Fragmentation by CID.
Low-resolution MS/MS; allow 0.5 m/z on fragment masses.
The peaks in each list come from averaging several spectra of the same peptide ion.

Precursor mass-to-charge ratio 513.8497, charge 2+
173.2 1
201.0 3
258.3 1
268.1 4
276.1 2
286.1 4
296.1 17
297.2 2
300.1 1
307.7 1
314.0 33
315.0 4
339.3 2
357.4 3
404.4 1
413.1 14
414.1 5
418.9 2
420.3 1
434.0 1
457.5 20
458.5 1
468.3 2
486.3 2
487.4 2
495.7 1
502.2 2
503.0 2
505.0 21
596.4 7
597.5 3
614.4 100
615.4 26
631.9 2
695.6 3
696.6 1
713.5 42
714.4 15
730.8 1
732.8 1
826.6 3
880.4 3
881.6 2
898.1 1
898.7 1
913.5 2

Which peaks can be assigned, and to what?
b(2) at 201.0, a(3) at 286.1, b(3)-H2O at 296.1, b(3) at 314.0, y(6)^2 at 357.4, b(4) at 413.1, b(4) iso1 at 414.1, parent-H2O^2 at 505.0, y(5)-H2O at 596.4, y(5) at 614.4, y(5) iso1 at 615.4, y(6) at 713.5, y(6) iso1 at 714.4, y(7) at 826.6

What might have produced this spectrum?
EALVKLLLK
Estimated probability: 0.99

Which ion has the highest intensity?
Ion: y(5). m/z: 614.4. Corresponds to the last 5 residues (KLLLK), charge 1+.

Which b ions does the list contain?
b2, b3 and b4.

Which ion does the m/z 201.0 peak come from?
The identity of the m/z 201.0 peak is b(2): the first 2 residues (EA), charge 1+.

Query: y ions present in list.
y5, y6 and y7.